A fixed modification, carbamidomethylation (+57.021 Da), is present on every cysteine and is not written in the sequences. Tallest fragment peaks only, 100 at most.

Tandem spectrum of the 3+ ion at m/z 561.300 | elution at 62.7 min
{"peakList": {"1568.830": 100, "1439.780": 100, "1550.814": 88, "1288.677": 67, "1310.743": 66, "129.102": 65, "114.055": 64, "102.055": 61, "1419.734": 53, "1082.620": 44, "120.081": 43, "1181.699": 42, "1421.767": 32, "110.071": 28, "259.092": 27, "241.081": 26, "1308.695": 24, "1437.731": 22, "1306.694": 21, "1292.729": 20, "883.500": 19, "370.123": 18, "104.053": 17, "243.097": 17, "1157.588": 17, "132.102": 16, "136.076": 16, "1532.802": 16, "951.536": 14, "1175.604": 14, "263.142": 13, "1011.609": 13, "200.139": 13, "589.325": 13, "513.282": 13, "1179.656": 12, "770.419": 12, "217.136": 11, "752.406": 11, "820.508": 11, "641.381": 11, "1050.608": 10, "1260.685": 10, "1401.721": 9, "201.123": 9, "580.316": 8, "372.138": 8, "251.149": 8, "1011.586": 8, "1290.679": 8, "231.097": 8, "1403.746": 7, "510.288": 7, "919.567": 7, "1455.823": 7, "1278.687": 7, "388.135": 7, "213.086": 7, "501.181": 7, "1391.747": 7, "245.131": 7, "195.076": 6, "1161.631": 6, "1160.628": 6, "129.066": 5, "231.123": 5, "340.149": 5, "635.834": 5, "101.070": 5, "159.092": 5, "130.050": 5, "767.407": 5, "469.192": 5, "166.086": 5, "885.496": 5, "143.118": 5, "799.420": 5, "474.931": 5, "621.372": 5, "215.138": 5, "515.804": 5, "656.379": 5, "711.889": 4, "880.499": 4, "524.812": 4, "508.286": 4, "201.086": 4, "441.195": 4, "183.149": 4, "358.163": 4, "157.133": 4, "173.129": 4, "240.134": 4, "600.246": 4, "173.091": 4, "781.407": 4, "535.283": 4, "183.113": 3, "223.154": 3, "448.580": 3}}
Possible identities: {"[+42.0106]-AEEEVAKLEKHLML": 0.99}
Mods: acetylation on the N-terminus; Formula: C74H124N18O24S; Calculated mass: 1680.8757 Da; Share of listed intensity explained: 62%; Bond coverage: 12 of 13; Protein match: Rabankyrin-5 (Ankfy1, Q810B6); Location: 2-15; Species: Mus musculus; Observed mass: 1680.878 Da; Order not fixed by the main ion series: H11-L12
Peak identities: 102.055 (E immonium), 104.053 (M immonium), 110.071 (H immonium), 114.055 (b1), 132.102 (y1), 200.139 (int AK), 223.154 (int HL-CO), 231.097 (int EE-CO), 241.081 (int EE-H2O), 243.097 (b2), 245.131 (y2-H2O), 251.149 (int HL), 259.092 (int EE), 263.142 (y2), 370.123 (int EEE-H2O), 372.138 (b3), 388.135 (int EEE), 501.181 (b4), 508.286 (int LEKH), 513.282 (y4), 600.246 (b5), 641.381 (y5), 711.889 (y12-NH3(2+)), 752.406 (y6-H2O), 770.419 (y6), 883.500 (y7), 1011.609 (y8), 1082.620 (y9), 1181.699 (y10), 1292.729 (y11-H2O), 1310.743 (y11), 1391.747 (a12), 1401.721 (b12-H2O), 1419.734 (b12), 1421.767 (y12-H2O), 1439.780 (y12), 1550.814 (y13-H2O), 1568.830 (y13)

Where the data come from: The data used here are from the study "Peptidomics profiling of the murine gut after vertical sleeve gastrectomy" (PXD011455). Species: Mus musculus. Recorded for this sample: extract: 80% acetonitrile supernatant, HLB solid phase extraction, reduced and alkylated peptides. Sample preparation did not include digestion with a protease. The experiment used Q Exactive as its mass spectrometer.